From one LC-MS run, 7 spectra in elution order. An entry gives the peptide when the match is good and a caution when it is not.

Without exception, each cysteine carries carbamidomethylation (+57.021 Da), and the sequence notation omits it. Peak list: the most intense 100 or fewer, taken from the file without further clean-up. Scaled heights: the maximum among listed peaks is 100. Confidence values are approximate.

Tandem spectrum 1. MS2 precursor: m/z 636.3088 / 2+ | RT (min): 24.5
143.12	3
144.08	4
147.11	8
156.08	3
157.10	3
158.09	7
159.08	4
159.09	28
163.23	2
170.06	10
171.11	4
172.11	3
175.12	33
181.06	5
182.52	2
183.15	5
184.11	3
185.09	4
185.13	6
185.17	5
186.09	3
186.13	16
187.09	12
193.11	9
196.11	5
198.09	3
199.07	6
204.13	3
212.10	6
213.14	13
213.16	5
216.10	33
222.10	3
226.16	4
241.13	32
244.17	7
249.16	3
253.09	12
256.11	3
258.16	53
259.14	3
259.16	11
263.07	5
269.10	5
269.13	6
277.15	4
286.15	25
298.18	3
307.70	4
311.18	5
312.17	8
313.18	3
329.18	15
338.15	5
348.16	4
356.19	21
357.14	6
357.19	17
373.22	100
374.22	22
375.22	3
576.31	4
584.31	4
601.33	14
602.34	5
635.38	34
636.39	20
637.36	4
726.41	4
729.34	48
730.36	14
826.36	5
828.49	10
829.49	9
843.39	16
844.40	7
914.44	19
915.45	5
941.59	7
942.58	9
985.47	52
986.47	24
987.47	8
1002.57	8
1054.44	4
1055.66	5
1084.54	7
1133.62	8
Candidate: WVAANPSGDPTR with an M+1 precursor
P(correct): 90%
Peak annotations: 175.12 (y1); 373.22 (y3); 729.34 (y7); 843.39 (y8); 914.44 (y9); 985.47 (y10); 1084.54 (y11); 286.15 (b2); 357.19 (b3); 158.09 (y1-NH3); 259.14 (y2-NH3); 356.19 (y3-NH3); 826.36 (y8-NH3); 258.16 (a2); 143.12 (internal VA-CO); 157.10 (internal PS-CO); 171.11 (internal VA); 184.11 (internal NP-CO); 185.09 (internal PS); 186.09 (internal AN); 212.10 (internal NP); 159.09 (immonium W); 259.16 (a2 13C); 374.22 (y3 13C); 915.45 (y9 13C); 986.47 (y10 13C); 987.47 (y10 13C2)

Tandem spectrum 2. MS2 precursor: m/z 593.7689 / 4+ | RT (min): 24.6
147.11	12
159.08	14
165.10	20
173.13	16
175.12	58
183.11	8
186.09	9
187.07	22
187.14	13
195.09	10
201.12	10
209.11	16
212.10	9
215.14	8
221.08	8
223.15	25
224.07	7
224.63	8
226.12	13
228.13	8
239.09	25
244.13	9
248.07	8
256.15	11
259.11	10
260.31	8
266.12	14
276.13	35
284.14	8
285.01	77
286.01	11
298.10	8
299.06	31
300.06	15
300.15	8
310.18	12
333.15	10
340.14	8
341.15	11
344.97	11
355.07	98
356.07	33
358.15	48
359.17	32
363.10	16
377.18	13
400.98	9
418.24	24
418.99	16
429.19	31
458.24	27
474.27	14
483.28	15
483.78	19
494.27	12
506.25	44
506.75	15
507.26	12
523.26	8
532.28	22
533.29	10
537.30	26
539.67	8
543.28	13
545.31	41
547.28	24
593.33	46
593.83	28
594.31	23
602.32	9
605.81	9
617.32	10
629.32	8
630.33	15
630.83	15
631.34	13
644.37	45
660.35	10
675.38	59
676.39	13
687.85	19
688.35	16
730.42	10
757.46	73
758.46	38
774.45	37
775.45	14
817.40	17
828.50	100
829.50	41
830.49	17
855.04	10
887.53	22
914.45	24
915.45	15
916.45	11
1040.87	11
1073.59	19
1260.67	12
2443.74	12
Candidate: FQTVCSDCN(deam)GEGELVKEKDR
P(correct): 90%
Peak annotations: 175.12 (y1); 418.24 (y3); 547.28 (y4); 675.38 (y5); 774.45 (y6); 887.53 (y7); 1073.59 (y9); 537.30 (y9 2+); 630.33 (y11 2+); 687.85 (y12 2+); 276.13 (b2); 377.18 (b3); 259.11 (b2-NH3); 359.17 (b3-H2O); 458.24 (b4-H2O); 300.15 (internal GEL); 363.10 (internal CSD); 630.83 (y11 2+ 13C); 631.34 (y11 2+ 13C2); 676.39 (y5 13C); 688.35 (y12 2+ 13C); 775.45 (y6 13C)

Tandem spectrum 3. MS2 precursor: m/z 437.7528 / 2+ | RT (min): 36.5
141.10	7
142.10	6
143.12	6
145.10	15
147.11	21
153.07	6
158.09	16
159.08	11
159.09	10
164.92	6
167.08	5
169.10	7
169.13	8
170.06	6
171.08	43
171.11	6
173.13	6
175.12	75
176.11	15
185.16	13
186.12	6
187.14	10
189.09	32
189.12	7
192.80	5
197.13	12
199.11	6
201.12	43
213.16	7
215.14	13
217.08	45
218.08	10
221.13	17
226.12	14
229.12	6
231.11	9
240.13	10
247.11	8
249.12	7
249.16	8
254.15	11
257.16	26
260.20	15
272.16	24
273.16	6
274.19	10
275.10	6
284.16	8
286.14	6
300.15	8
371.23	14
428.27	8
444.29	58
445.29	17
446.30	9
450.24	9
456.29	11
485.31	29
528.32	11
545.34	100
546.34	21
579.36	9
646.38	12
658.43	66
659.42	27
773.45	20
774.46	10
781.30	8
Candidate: TDLTGLVR
P(correct): 99%
Peak annotations: 175.12 (y1); 274.19 (y2); 444.29 (y4); 545.34 (y5); 658.43 (y6); 773.45 (y7); 217.08 (b2); 158.09 (y1-NH3); 257.16 (y2-NH3); 189.09 (a2); 143.12 (internal GL-CO); 159.08 (internal TG); 171.11 (internal GL); 185.16 (internal LV-CO); 187.14 (internal LT-CO); 197.13 (internal LT-H2O); 213.16 (internal LV); 215.14 (internal LT); 254.15 (internal LTG-H2O); 272.16 (internal LTG); 371.23 (internal TGLV); 218.08 (b2 13C); 273.16 (internal LTG 13C); 445.29 (y4 13C); 446.30 (y4 13C2); 546.34 (y5 13C); 774.46 (y7 13C)

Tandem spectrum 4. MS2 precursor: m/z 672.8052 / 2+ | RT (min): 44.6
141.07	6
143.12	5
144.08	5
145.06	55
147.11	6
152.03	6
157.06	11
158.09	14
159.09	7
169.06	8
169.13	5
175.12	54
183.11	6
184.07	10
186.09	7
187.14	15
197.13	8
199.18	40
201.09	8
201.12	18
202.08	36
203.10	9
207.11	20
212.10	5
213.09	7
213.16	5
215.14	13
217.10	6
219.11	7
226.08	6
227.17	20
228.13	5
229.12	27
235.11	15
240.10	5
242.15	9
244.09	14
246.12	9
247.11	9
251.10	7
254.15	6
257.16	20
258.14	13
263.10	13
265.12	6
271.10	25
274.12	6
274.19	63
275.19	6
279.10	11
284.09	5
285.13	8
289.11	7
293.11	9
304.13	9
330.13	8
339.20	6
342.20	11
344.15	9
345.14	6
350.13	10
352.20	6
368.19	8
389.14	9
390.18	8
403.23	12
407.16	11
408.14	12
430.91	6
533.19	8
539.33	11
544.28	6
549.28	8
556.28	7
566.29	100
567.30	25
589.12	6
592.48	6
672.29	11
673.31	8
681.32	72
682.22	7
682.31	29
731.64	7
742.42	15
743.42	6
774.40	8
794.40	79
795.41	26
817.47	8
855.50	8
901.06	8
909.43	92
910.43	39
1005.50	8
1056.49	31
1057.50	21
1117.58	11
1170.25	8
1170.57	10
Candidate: SGGSFDIDYEVR
P(correct): 99%
Peak annotations: 175.12 (y1); 274.19 (y2); 403.23 (y3); 566.29 (y4); 681.32 (y5); 794.40 (y6); 909.43 (y7); 1056.49 (y8); 145.06 (b2); 202.08 (b3); 289.11 (b4); 158.09 (y1-NH3); 257.16 (y2-NH3); 184.07 (b3-H2O); 271.10 (b4-H2O); 201.12 (internal DI-CO); 207.11 (internal SF-CO); 217.10 (internal SF-H2O); 229.12 (internal DI); 235.11 (internal SF); 251.10 (internal DY-CO); 263.10 (internal FD); 265.12 (internal YE-CO); 279.10 (internal DY); 293.11 (internal YE); 344.15 (internal DID); 350.13 (internal SFD); 407.16 (internal GSFD); 408.14 (internal DYE); 275.19 (y2 13C); 567.30 (y4 13C); 795.41 (y6 13C); 910.43 (y7 13C); 1057.50 (y8 13C)

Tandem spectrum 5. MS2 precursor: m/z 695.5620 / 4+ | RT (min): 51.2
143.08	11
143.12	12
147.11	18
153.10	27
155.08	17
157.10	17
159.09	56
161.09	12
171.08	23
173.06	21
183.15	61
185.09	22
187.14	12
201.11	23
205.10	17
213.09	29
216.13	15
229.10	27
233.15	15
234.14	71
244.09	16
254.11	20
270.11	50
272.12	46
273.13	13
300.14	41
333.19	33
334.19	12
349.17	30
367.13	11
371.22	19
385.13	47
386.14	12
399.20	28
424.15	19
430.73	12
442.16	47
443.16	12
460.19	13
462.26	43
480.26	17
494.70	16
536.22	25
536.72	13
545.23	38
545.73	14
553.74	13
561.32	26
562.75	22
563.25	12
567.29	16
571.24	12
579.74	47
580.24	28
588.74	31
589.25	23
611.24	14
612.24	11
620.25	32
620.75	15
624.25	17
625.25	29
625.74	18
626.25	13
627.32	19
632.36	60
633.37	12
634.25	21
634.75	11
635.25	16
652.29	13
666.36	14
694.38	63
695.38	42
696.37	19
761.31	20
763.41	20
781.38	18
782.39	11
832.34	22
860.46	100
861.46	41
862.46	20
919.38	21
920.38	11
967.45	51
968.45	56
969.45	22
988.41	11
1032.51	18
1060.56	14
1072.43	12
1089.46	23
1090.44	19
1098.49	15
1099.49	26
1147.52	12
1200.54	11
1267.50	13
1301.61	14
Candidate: DGAWGHHASSTCPIGPDGDPMAVLDSK with an M+1 precursor
P(correct): 99%
Peak annotations: 147.11 (y1); 234.14 (y2); 349.17 (y3); 462.26 (y4); 561.32 (y5); 632.36 (y6); 763.41 (y7); 860.46 (y8); 430.73 (y8 2+); 1032.51 (y10); 1147.52 (y11); 1301.61 (y13); 173.06 (b2); 244.09 (b3); 624.25 (b6); 761.31 (b7); 832.34 (b8); 919.38 (b9); 460.19 (b9 2+); 1267.50 (b12); 634.25 (b12 2+); 216.13 (y2-H2O); 988.41 (b10-H2O); 494.70 (b10-H2O 2+); 1089.46 (b11-H2O); 545.23 (b11-H2O 2+); 625.25 (b12-H2O 2+); 270.11 (internal GPD); 300.14 (internal PMA); 385.13 (internal PDGD); 399.20 (internal PMAV); 627.32 (internal PMAVLD); 159.09 (immonium W); 386.14 (internal PDGD 13C); 545.73 (b11-H2O 2+ 13C); 633.37 (y6 13C); 634.75 (b12 2+ 13C); 635.25 (b12 2+ 13C2); 861.46 (y8 13C); 862.46 (y8 13C2); 920.38 (b9 13C)

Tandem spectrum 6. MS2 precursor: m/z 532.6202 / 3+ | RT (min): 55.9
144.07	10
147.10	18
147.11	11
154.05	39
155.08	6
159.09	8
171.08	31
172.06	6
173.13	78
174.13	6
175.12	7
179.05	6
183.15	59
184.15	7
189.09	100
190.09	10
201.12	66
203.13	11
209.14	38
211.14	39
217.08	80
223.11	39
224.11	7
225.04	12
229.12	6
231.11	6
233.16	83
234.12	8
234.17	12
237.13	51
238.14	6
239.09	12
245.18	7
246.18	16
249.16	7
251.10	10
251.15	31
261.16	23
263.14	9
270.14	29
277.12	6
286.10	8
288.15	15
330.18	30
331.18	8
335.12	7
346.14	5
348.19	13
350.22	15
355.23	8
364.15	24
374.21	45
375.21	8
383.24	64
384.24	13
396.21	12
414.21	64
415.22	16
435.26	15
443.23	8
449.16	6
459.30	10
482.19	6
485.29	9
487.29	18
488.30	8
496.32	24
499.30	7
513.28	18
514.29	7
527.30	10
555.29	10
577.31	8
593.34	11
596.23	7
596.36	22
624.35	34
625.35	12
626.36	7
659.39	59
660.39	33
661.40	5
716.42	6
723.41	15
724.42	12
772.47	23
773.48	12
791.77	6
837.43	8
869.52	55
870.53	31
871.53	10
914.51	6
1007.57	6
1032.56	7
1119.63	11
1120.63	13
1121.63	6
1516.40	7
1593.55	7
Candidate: SEFISYPIYLHVK
P(correct): 99%
Peak annotations: 147.11 (y1); 246.18 (y2); 383.24 (y3); 496.32 (y4); 659.39 (y5); 772.47 (y6); 869.52 (y7); 435.26 (y7 2+); 1119.63 (y9); 217.08 (b2); 364.15 (b3); 346.14 (b3-H2O); 189.09 (a2); 330.18 (internal FIS-H2O); 348.19 (internal FIS); 350.22 (internal LHV); 374.21 (internal YPI); 414.21 (internal YLH); 487.29 (internal PIYL); 513.28 (internal YLHV); 527.30 (internal IYLH); 624.35 (internal PIYLH); 723.41 (internal PIYLHV); 190.09 (a2 13C); 331.18 (internal FIS-H2O 13C); 375.21 (internal YPI 13C); 384.24 (y3 13C); 415.22 (internal YLH 13C); 488.30 (internal PIYL 13C); 514.29 (internal YLHV 13C); 625.35 (internal PIYLH 13C); 660.39 (y5 13C); 661.40 (y5 13C2); 724.42 (internal PIYLHV 13C); 773.48 (y6 13C); 870.53 (y7 13C); 871.53 (y7 13C2); 1120.63 (y9 13C); 1121.63 (y9 13C2)

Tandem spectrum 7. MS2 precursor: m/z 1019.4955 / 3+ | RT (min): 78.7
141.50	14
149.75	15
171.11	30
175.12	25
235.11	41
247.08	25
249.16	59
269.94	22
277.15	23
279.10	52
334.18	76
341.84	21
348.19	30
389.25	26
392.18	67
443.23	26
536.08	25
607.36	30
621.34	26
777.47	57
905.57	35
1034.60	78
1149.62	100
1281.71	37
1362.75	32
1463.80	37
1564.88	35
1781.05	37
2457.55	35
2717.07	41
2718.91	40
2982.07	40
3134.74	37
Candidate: VAYLYDMIDYQDTTNVDEKGIAFTIR with an M+2 precursor
P(correct): 75%
Alternative assignments: VAYLYDMIDYQ(deam)DTTNVDEKGIAFTIR with an M+1 precursor (10%)
The 1 Da shift has two readings: isotope or deamidation.
Peak annotations for the first candidate: 175.12 (y1); 389.25 (y3); 607.36 (y5); 777.47 (y7); 1034.60 (y9); 1149.62 (y10); 1362.75 (y12); 171.11 (b2); 334.18 (b3); 235.11 (internal AY); 247.08 (internal DM); 249.16 (internal YL-CO); 277.15 (internal YL); 279.10 (internal YD); 348.19 (internal AYL); 392.18 (internal LYD)

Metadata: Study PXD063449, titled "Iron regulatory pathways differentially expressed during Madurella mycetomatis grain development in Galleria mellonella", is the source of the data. Taxonomy: Madurella mycetomatis. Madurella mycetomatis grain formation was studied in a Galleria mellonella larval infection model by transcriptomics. Experimental condition: strain: MM55; material: mycelia; treatment: iron limitation; time: 7 days; medium: iron-deplete yeast nitrogen base with glucose and glutamine, pH 6.5; extract: SDS lysate, FASP tryptic digest. enzyme=trypsin. For these measurements the instrument was Q Exactive and fragmentation was done by HCD.